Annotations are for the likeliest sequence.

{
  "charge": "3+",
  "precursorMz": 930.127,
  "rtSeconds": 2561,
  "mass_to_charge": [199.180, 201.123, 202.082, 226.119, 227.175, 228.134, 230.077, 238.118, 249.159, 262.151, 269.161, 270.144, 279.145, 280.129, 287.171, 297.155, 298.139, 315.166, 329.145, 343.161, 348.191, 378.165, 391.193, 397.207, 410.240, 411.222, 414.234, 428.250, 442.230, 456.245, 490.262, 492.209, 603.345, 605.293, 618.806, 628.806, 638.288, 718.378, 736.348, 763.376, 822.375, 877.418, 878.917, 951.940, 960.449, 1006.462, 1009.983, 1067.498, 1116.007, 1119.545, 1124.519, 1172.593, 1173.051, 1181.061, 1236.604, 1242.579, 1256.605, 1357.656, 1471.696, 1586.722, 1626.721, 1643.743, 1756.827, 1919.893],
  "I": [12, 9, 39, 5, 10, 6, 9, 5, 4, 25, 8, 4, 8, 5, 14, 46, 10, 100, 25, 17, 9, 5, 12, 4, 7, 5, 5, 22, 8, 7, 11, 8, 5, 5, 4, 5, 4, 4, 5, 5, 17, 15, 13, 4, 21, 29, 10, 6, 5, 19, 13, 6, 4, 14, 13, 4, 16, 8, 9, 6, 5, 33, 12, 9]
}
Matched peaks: 262.151: y2, 391.193: y3, 490.262: y4, 603.345: y5, 763.376: y6, 877.418: y7, 1006.462: y8, 1119.545: y9, 1256.605: y10, 628.806: y10++, 1357.656: y11, 1471.696: y12, 736.348: y12++, 1586.722: y13, 1643.743: y14, 822.375: y14++, 1756.827: y15, 878.917: y15++, 1919.893: y16, 960.449: y16++, 1009.983: y17++, 1067.498: y18++, 1124.519: y19++, 1181.061: y20++, 202.082: b2, 315.166: b3, 428.250: b4, 1626.721: y14-NH3, 951.940: y16-NH3++, 1116.007: y19-NH3++, 297.155: b3-H2O, 298.139: b3-NH3, 410.240: b4-H2O, 411.222: b4-NH3, 287.171: a3, 199.180: internal-II-CO, 201.123: internal-SI, 227.175: internal-II, 228.134: internal-LN, 230.077: internal-ND, 329.145: internal-NDV, 343.161: internal-LND, 378.165: internal-DVY, 442.230: internal-LNDV, 456.245: internal-ILND, 492.209: internal-NDVY
Ranking:
1. NSIILNDVYIGDNTHIENC[Carbamidomethyl]IVESR | high
Modifications: carbamidomethylation on C19 | Theoretical neutral mass: 2787.3498 Da | Bonds covered: 21 of 23 | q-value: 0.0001 | Neutral mass: 2787.359 Da

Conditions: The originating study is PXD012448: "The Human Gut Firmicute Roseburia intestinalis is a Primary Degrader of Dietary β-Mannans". This one is from Roseburia intestinalis L1-82. The study asks how the gut Firmicute Roseburia intestinalis degrades dietary β-mannans. Cultures grown on YCFA with glucose or acetylated galactoglucomannan (AcGGM) as sole carbon source were compared by label-free proteomics of gel-fractionated proteins. Recorded for this sample: strain: L1-82; genome: PRJNA30005; medium: YCFA with 0.5% glucose; time: mid-exponential phase. Digest: trypsin. These are HCD spectra acquired on Q Exactive.